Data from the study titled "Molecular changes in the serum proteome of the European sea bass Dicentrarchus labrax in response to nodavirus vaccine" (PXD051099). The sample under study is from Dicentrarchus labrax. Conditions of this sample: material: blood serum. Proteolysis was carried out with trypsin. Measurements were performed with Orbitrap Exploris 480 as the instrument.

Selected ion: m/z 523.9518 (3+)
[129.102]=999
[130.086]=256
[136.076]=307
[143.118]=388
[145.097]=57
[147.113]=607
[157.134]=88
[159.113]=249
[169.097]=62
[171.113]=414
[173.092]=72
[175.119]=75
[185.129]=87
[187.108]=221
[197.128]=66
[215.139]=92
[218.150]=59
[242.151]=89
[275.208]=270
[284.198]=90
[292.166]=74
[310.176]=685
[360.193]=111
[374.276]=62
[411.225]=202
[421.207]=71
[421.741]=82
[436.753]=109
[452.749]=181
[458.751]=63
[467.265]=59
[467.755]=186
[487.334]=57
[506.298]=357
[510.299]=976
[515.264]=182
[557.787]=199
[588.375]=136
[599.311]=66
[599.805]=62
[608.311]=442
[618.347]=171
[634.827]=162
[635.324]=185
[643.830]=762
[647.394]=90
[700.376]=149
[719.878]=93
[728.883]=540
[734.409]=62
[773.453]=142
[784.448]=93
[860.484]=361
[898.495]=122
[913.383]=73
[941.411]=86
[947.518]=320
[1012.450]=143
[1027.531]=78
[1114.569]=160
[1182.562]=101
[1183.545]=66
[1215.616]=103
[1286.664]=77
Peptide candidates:
  LGIATSENHC(+57.02)LVKK | confident, 99%
Calculated monoisotopic mass: 1568.8345 Da | Precursor error: -0.6 ppm | Matched intensity: 52% | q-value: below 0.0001 | Species: Dicentrarchus labrax | Measured neutral mass: 1568.834 Da | Order not fixed by the main ion series: C10-L11
Peak identities:
y1-H2O: 129.102
y1-NH3: 130.086
a2: 143.118
int. AT-CO: 145.097
y1: 147.113
int. IA-CO: 157.134
b2: 171.113
int. AT: 173.092
int. IA: 185.129
int. GIA: 242.151
y2: 275.208
b3: 284.198
y3: 374.276
y9²⁺: 557.787
y10-H2O²⁺: 599.311
y10²⁺: 608.311
y11-H2O²⁺: 634.827
y11-H2O²⁺ isotope: 635.324
y11²⁺: 643.830
y5: 647.394
y12²⁺: 700.376
y13-H2O²⁺: 719.878
y13²⁺: 728.883
y6: 784.448
y7: 898.495
y8: 1027.531
y9: 1114.569
y10: 1215.616
y11: 1286.664